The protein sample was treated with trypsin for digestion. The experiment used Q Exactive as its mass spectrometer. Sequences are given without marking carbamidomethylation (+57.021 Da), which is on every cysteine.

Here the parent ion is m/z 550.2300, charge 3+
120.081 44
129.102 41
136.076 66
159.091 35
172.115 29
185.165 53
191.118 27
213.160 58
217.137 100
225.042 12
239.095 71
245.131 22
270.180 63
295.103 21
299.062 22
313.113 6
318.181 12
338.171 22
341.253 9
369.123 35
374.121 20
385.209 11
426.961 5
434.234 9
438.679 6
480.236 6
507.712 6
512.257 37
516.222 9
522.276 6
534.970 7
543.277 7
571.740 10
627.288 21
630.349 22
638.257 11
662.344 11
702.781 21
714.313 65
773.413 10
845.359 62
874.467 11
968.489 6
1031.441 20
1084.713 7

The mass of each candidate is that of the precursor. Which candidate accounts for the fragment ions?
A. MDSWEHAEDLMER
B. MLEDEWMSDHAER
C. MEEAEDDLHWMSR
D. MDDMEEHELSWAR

Option B.

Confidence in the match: confident, 99%
Fragment matches: W immonium = 159.091; a2 = 217.137; b2 = 245.131; int(EDE) = 374.121; y8-NH3^2 = 507.712; y4 = 512.257; y8^2 = 516.222; y9-H2O^2 = 571.740; y5 = 627.288; y10^2 = 638.257; y11^2 = 702.781; y6 = 714.313; y7 = 845.359; y8 = 1031.441